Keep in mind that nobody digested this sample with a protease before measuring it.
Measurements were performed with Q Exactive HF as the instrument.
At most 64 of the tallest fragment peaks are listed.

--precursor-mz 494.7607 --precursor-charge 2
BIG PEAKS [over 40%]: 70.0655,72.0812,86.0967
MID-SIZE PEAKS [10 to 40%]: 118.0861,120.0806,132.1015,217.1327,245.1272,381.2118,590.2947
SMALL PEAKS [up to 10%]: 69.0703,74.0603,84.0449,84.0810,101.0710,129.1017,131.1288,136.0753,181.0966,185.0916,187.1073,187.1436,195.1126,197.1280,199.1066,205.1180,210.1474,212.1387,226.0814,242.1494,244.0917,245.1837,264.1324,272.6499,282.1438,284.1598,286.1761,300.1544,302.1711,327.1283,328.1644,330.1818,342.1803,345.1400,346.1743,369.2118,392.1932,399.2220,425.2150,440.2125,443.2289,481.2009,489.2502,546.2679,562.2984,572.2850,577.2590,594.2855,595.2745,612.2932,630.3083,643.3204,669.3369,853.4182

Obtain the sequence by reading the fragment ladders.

Precursor at m/z 494.7607 and 2+, hence neutral mass 987.507 Da.

y ladder, starting at 19.018 for water plus a proton, read from the C-terminus:
y1 118.0861: +99.0683 = V
y2 205.1180: +87.0319 = S
y3 302.1711: +97.0531 = P
y4 399.2220: +97.0509 = P
Remaining mass between the last y ion and MH+: 589.29 = a stretch that the mass alone does not identify

b ions, from the N-terminus, starting at a proton (1.007):
b2 245.1272: +244.1199 = possibly F + P, or L/I + M (order not shown)
b3 392.1932: +147.0660 = F
b4 489.2502: +97.0570 = P
b5 590.2947: +101.0445 = T

So far the sequence reads {244.1199}FPTPPSV, with masses in place of the unread parts.

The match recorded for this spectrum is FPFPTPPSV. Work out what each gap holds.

- FP: calculated 244.121, observed 244.1199
The whole peptide comes to 987.507 Da, against 987.507 measured.

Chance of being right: 99%
Identified fragments: imm. P = 70.0655 | imm. V = 72.0812 | imm. T = 74.0603 | y1 = 118.0861 | imm. F = 120.0806 | internal-PT-18 = 181.0966 | internal-PS = 185.0916 | y2-18 = 187.1073 | internal-PP = 195.1126 | internal-PT = 199.1066 | y2 = 205.1180 | a2 = 217.1327 | b2 = 245.1272 | internal-PPS-18 = 264.1324 | internal-PPS = 282.1438 | y3-18 = 284.1598 | y3 = 302.1711 | internal-FPT-18 = 328.1644 | internal-PFP = 342.1803 | internal-FPT = 346.1743 | y4-18 = 381.2118 | b3 = 392.1932 | y4 = 399.2220 | internal-PFPT = 443.2289 | b4 = 489.2502 | a5 = 562.2984 | b5-18 = 572.2850 | b5 = 590.2947 | b6-18 = 669.3369 | b8-18 = 853.4182